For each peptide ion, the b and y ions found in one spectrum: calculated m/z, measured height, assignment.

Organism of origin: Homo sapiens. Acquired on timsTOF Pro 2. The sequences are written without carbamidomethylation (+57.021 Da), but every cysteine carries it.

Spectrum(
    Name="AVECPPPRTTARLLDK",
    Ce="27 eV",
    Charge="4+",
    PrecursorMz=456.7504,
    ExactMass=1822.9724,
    peaks=[(300.155,17,"b3"),(375.224,14,"y3"),(585.851,16,"y10^2"),(634.378,59,"y11^2"),(682.904,100,"y12^2"),(762.919,17,"y13^2"),(816.494,14,"y7"),(827.441,12,"y14^2"),(917.541,4,"y8"),(1170.695,9,"y10"),(1267.748,6,"y11")]
)

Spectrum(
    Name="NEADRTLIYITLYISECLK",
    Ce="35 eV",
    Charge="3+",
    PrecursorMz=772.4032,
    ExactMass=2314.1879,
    peaks=[(244.093,12,"b2"),(260.197,16,"y2"),(400.698,34,"b7^2"),(420.228,22,"y3"),(457.241,33,"b8^2"),(513.270,35,"y8^2"),(538.772,52,"b9^2"),(549.270,29,"y4"),(563.794,41,"y9^2"),(595.314,18,"b10^2"),(636.302,64,"y5"),(645.838,89,"b11^2"),(687.306,4,"b6"),(749.386,75,"y6"),(783.912,20,"b13^2"),(800.390,26,"b7"),(840.454,21,"b14^2"),(912.450,100,"y7"),(913.474,32,"b8"),(943.526,20,"y15^2"),(948.491,21,"b16^2"),(1001.040,19,"y16^2"),(1025.534,19,"y8"),(1076.537,79,"b9"),(1126.581,45,"y9"),(1189.621,27,"b10"),(1239.665,16,"y10"),(1290.669,15,"b11"),(1403.753,16,"b12"),(1515.813,17,"y12"),(1566.816,12,"b13")]
)

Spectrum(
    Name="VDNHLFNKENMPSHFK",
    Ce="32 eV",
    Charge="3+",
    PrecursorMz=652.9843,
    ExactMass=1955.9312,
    peaks=[(294.181,47,"y2"),(329.146,50,"b3"),(466.204,70,"b4"),(484.751,21,"b8^2"),(495.229,53,"y8^2"),(518.272,56,"y4"),(549.272,83,"b9^2"),(559.277,72,"y9^2"),(579.289,30,"b5"),(615.325,100,"y5"),(616.298,61,"y10^2"),(671.814,56,"b11^2"),(689.832,75,"y11^2"),(726.357,60,"b6"),(746.365,68,"y6"),(746.374,97,"y12^2"),(763.856,57,"b13^2"),(814.904,59,"y13^2"),(832.386,81,"b14^2"),(840.400,70,"b7"),(860.408,60,"y7"),(871.925,42,"y14^2"),(929.439,47,"y15^2"),(968.495,13,"b8"),(989.451,41,"y8"),(1378.657,50,"y11")]
)

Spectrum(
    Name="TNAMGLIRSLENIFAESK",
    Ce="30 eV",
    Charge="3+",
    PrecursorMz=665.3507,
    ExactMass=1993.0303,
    peaks=[(216.098,64,"b2"),(234.145,85,"y2"),(363.187,100,"y3"),(434.225,68,"y4"),(703.886,70,"y12^2"),(788.938,10,"y14^2"),(808.420,35,"y7"),(854.459,100,"y15^2"),(889.977,60,"y16^2"),(1137.579,32,"y10")]
)

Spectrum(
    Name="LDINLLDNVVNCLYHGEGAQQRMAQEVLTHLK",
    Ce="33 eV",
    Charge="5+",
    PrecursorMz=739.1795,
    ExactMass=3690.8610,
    peaks=[(342.202,32,"b3"),(456.245,83,"b4"),(498.303,81,"y4"),(569.329,79,"b5"),(611.388,100,"y5"),(682.413,87,"b6"),(797.440,78,"b7"),(911.483,75,"b8"),(948.491,93,"y17^2"),(1010.552,49,"b9"),(1155.095,64,"y20^2"),(1223.663,69,"b11")]
)

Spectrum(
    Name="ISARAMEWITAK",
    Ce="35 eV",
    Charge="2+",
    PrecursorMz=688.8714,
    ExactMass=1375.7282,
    peaks=[(218.150,92,"y2"),(319.198,50,"y3"),(428.262,62,"b4"),(432.282,61,"y4"),(499.299,66,"b5"),(618.361,65,"y5"),(630.339,37,"b6"),(747.404,57,"y6"),(759.382,74,"b7"),(945.461,66,"b8"),(949.481,18,"y8"),(1058.545,100,"b9"),(1159.593,47,"b10"),(1230.630,31,"b11"),(1263.651,61,"y11")]
)